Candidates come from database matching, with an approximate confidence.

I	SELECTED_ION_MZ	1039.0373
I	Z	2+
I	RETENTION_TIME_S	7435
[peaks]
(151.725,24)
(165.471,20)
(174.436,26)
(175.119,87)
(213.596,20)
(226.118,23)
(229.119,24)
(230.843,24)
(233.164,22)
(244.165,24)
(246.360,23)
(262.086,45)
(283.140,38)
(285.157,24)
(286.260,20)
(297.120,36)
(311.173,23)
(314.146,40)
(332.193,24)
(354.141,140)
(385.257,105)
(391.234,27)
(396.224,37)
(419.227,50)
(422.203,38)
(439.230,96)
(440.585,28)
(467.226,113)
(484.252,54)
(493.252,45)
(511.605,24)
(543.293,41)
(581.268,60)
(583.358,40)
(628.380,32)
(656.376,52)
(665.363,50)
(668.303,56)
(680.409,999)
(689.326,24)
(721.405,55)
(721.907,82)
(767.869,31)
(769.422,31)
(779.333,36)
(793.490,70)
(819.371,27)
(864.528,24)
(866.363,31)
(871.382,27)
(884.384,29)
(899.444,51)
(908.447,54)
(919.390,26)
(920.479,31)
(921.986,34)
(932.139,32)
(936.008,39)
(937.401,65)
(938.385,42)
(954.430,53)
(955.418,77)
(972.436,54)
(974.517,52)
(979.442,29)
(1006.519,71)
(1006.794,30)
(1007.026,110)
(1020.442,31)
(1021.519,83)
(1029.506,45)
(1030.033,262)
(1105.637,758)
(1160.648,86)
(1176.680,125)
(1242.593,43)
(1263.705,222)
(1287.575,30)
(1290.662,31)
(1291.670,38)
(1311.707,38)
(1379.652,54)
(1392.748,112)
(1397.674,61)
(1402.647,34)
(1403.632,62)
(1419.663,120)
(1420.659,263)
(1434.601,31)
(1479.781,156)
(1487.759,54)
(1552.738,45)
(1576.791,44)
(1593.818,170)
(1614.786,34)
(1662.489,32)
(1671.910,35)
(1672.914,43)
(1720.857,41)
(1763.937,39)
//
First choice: QANGLNSESAPGSALPPTPIR
Probability correct: 0.99
Chemical formula: C88H145N27O31; Calculated monoisotopic mass: 2076.0600 Da; Error: +0.0 ppm; Species: Drosophila melanogaster; Precursor neutral mass: 2076.060 Da; Order not fixed by the main ion series: Q1-N3, G4-L5, P11-S13, P17-T18, P19-I20
Fragment assignments: y1 +R 175.119, y3 +PI 385.257, y5 +PT 583.358, y6 +P 680.409, y7 +L 793.490, y8 +A 864.528, y11 +PGS 1105.637, y12 +A 1176.680, y13 +S 1263.705, y14 +E 1392.748, y15 +S 1479.781, y16 +N 1593.818, y18 +GL 1763.937, b3 +QAN 314.146, b5 +GL 484.252, b10 972.436, b15 1397.674, y16-NH3 1576.791, b3-NH3 297.120, b4-NH3 354.141, b5-NH3 467.226, b6-NH3 581.268, b7-NH3 668.303, b9-NH3 884.384, b10-H2O 954.430, b10-NH3 955.418, b15-H2O 1379.652, parent-H2O^2+ 1030.033, APG internal 226.118, NGL internal 285.157

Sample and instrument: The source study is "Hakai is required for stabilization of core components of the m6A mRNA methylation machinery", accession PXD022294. Organism: Drosophila melanogaster. Experimental condition: strain: S2R+; material: cells; genotype: control knockdown (lacZ dsRNA). The digesting enzyme was trypsin. Note that the data were acquired on Q Exactive Plus with HCD fragmentation.